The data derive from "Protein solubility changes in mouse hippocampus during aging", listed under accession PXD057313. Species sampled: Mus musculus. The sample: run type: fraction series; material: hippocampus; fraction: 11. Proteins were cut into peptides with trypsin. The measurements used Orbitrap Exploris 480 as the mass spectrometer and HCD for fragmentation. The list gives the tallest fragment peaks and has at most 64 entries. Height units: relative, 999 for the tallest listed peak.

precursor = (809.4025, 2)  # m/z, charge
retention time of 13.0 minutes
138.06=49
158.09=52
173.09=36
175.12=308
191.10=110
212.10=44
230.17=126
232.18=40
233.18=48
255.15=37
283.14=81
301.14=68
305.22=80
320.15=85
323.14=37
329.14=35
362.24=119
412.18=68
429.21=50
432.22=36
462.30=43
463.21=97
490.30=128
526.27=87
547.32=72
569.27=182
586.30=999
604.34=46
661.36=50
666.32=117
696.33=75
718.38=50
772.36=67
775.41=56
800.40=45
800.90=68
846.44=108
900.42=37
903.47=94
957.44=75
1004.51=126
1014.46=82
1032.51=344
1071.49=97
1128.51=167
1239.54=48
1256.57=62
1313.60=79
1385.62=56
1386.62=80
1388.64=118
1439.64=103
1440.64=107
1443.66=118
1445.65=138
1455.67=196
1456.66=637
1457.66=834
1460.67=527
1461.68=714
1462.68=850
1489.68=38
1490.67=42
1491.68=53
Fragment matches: 175.12 (y1 +R), 432.22 (y4 +GAE), 586.30 (y6 +PG), 772.36 (y8 +GE), 900.42 (y10 +GA), 957.44 (y11 +G), 1014.46 (y12 +G), 1071.49 (y13 +G), 1128.51 (y14 +G), 1256.57 (y15 +Q), 362.24 (b1 +(+304.21)-G), 490.30 (b2 +Q), 547.32 (b3 +G), 604.34 (b4 +G), 661.36 (b5 +G), 718.38 (b6 +G), 775.41 (b7 +G), 846.44 (b8 +A), 903.47 (b9 +G), 1032.51 (b10 +E), 158.09 (y1-NH3), 569.27 (y6-NH3), 1239.54 (y15-NH3), 462.30 (a2), 1004.51 (a10), 800.40 (precursor-H2O++), 800.90 (precursor-NH3++), 212.10 (int(PGG)), 283.14 (int(PGGA)), 412.18 (int(PGGAE)), 305.22 (tag ion)
Matches: {"(+304.21)-GQGGGGGAGEPGGAER": "99%"}
Modifications: a TMTpro tag on the N-terminus | Molecular formula: C58[13C]7H105N21[15N]2O25 | Monoisotopic mass: 1616.7828 Da | Mass error: +4.8 ppm | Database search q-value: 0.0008 | Protein match: Adenylate cyclase type 1 (Adcy1, O88444) | Position in protein: 7-22 | Taxon: Mus musculus | Precursor neutral mass: 1616.790 Da | Residues whose order the peaks leave open: P11-G12, G13-E15